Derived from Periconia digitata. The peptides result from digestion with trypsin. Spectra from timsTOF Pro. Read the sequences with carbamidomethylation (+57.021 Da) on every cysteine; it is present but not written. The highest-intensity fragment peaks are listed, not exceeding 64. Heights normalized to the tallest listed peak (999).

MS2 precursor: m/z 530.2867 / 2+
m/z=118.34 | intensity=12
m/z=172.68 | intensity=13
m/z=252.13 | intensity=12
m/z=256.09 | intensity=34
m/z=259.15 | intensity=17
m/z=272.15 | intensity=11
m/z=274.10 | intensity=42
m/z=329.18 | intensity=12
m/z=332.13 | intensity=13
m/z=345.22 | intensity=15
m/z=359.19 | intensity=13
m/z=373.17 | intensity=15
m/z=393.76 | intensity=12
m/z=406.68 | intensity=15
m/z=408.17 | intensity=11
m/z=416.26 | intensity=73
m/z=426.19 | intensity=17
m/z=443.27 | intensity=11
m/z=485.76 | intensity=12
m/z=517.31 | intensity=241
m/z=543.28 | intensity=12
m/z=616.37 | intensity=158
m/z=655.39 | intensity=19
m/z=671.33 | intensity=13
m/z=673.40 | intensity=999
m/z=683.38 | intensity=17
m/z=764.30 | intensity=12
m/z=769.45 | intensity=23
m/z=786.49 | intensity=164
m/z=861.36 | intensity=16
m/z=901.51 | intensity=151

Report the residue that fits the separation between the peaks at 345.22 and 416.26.
A difference of 71.04 is observed; it matches alanine (A), residue mass 71.04.

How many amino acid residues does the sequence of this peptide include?
11 residues in total.

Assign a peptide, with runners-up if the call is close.
ASDIGVTAIGR (prob. 99%)

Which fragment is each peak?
{"673.40": "y7", "517.31": "y5", "786.49": "y8", "616.37": "y6", "901.51": "y9", "416.26": "y4", "274.10": "b3", "256.09": "b3-H2O", "769.45": "y8-NH3", "655.39": "y7-H2O", "426.19": "b5-H2O", "259.15": "y5^2+", "345.22": "y3", "373.17": "int(SDIG)", "543.28": "b6", "329.18": "int(GVTA)"}

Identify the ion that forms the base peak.
m/z 673.40 is labelled y7, which refers to the last 7 residues (GVTAIGR), charge 1+.